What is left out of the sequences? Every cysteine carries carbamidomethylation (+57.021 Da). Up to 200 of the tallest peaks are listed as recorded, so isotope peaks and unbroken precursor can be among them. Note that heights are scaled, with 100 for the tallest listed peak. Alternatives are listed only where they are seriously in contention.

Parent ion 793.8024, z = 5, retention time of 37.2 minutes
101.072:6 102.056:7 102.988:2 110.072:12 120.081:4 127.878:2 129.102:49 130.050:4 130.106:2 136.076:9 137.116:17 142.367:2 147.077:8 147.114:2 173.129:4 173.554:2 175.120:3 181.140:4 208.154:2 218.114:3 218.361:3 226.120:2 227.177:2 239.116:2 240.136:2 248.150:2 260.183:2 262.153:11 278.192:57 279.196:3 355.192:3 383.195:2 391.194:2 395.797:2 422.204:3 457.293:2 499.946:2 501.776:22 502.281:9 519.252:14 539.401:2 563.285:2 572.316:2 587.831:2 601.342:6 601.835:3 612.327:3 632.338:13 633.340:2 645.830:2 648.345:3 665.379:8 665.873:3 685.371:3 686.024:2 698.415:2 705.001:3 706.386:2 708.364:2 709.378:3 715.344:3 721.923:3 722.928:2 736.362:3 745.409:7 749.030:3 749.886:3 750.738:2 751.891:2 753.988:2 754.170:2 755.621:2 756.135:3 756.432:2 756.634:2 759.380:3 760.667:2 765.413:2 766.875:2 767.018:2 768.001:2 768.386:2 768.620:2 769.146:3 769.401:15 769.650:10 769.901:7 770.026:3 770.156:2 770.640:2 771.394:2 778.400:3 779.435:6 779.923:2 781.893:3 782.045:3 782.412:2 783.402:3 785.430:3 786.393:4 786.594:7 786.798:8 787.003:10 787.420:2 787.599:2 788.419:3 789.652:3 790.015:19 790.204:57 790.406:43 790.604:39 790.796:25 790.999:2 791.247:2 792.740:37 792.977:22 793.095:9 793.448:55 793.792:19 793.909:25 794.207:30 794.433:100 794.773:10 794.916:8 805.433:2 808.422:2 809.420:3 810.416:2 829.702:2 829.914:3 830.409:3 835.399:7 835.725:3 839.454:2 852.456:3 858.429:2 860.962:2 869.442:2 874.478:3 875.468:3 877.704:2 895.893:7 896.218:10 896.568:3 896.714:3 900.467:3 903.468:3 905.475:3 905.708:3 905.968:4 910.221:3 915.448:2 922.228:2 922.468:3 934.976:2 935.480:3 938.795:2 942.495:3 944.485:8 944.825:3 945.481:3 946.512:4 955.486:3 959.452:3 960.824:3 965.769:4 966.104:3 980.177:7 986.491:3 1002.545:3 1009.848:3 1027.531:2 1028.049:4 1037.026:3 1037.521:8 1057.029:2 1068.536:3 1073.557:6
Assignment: EAKQQEEKIEKMRAEDGENYDIKKQAEILQESR at M+1
Reliability: probable, 85%
Other candidates: none
Modifications: none
Formula: C166H275N49O61S
Calculated mass: 3962.9644 Da
Cleavages seen: 17 of 32
Protein match: Tubulin-specific chaperone A (TBCA, O75347)
Order not fixed by the main ion series: E1-E7, K8-I9, E10-E15, D16-E18, Q25-A26
Assigned peaks: {"790.204": "p-NH3^5", "790.406": "p-NH3^5 13C", "790.604": "p-NH3^5 13C2", "790.015": "p-H2O^5", "519.252": "y4", "632.338": "y5", "262.153": "y2", "136.076": "imm(Y)", "665.379": "y11^2", "745.409": "y6", "102.056": "a1", "1073.557": "y9", "101.072": "imm(Q)", "601.342": "y10^2", "779.435": "y13^2", "905.968": "b15-H2O^2", "1068.536": "y18^2", "612.327": "y15^3", "175.120": "y1", "721.923": "y12^2", "422.204": "b7^2", "960.824": "y24^3", "852.456": "y14-NH3^2", "874.478": "y7", "860.962": "y14^2", "391.194": "y3", "633.340": "y5 13C"}

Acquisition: The sample was obtained from Homo sapiens. The proteins were cleaved with trypsin. MS2 fragmentation method: HCD.